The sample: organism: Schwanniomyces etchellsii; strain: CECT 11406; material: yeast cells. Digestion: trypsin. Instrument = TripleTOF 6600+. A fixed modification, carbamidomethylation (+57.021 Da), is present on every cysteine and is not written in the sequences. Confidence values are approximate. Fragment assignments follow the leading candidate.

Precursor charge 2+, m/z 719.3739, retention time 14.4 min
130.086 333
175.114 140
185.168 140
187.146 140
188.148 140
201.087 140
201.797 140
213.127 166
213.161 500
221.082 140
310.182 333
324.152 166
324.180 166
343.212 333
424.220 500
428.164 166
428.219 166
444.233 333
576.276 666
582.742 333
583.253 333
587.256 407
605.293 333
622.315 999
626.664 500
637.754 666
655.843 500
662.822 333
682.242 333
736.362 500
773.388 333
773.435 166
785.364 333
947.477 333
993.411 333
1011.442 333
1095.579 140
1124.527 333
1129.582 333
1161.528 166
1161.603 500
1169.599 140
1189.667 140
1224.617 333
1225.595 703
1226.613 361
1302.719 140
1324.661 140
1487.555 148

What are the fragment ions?
y2 +YK = 310.182, y3 +N = 424.220, y5 +PT = 622.315, y6 +N = 736.362, y8 +M[Oxidation]Q = 1011.442, y9 +I = 1124.527, y10 +T = 1225.595, y11 +V = 1324.661, y11++ = 662.822, b2 +IV = 213.161, y1-NH3 = 130.086, y5-NH3 = 605.293, a2 = 185.168

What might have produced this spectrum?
{"IVTIM[Oxidation]QNPTNYK": "99%"}

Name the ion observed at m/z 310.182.
Identity of m/z 310.182: y2 - the last 2 residues (YK), charge 1+.

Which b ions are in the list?
b2.

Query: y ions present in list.
y2, y3, y5, y6, y8, y9, y10 and y11.

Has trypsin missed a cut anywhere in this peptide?
None.